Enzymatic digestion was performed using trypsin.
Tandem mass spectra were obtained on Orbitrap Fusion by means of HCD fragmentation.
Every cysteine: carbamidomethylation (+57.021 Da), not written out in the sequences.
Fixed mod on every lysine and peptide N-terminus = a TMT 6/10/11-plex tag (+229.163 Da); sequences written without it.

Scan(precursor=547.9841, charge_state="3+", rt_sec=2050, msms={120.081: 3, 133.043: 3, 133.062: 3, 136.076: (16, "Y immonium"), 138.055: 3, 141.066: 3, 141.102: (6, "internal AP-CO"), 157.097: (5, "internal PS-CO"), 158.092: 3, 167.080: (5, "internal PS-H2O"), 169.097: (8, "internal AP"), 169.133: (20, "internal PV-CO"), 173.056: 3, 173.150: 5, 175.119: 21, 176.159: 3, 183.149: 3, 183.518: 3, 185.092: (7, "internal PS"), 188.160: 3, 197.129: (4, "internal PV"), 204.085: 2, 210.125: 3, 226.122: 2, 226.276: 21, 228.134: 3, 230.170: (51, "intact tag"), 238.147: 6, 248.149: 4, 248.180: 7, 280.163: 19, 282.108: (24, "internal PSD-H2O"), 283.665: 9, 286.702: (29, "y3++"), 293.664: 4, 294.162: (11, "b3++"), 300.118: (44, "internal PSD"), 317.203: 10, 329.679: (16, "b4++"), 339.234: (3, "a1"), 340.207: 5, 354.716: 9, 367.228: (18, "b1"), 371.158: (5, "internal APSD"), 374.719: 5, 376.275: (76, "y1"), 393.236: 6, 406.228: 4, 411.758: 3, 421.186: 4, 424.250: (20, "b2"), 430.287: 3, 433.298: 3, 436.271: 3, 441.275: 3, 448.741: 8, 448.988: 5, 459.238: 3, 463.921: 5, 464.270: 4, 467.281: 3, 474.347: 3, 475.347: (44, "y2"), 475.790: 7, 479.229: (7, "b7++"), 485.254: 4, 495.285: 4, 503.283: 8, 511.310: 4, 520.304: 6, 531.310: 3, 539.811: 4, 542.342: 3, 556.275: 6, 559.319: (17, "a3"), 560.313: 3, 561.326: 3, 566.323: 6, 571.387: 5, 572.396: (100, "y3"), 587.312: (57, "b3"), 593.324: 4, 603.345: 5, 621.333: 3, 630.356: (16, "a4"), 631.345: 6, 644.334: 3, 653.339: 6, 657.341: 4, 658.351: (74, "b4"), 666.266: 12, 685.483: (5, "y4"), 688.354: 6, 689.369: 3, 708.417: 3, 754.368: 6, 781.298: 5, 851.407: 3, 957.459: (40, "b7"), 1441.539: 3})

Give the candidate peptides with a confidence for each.
HGYAPSDLPVK
P(correct): 99%

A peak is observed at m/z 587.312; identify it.
Identity of m/z 587.312: b3 - the first 3 residues (HGY), charge 1+.